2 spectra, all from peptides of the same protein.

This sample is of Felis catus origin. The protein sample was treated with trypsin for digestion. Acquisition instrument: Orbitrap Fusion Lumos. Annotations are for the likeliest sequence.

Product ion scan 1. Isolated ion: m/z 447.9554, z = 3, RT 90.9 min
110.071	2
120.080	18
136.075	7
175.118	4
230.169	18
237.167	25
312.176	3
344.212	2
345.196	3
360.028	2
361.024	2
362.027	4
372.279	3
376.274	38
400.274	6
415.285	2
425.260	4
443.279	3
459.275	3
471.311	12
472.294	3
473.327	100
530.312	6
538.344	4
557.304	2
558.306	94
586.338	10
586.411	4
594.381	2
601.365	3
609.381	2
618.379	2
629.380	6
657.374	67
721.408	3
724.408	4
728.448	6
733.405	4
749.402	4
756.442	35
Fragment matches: 473.33: y2 | 558.31: b4 | 657.37: b5 | 376.27: y1 | 756.44: b6 | 237.17: y2^2 | 230.17: cleaved tag | 530.31: a4 | 629.38: a5 | 728.45: a6 | 586.41: y3 | 443.28: b3 | 344.21: b2 | 415.29: a3
Suggested sequence: (tmt)-GGVDVVLPK(tmt) 99%

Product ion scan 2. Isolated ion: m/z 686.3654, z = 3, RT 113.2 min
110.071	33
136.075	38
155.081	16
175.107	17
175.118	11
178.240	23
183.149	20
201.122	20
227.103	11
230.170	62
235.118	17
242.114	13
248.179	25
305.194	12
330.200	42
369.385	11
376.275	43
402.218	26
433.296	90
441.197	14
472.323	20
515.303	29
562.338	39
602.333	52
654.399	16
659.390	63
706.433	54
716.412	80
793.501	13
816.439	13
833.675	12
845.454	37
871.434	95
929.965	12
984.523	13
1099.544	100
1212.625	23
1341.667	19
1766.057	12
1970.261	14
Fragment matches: 1099.54: b9 | 871.43: b7 | 433.30: y2 | 716.41: y5 | 659.39: y4 | 230.17: cleaved tag | 602.33: b4 | 376.28: y1 | 330.20: y4^2 | 562.34: y3 | 845.45: y6 | 515.30: b3 | 402.22: b2 | 1212.63: b10 | 201.12: IS internal | 1341.67: b11 | 155.08: GP internal | 441.20: PDID internal | 984.52: b8 | 242.11: SGP internal | 227.10: PE internal
Suggested sequence: (tmt)-GDISGPDIDIEGPEGK(tmt) 99%

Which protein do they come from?
AHNAK nucleoprotein (AHNAK, A0ABI8ARF9).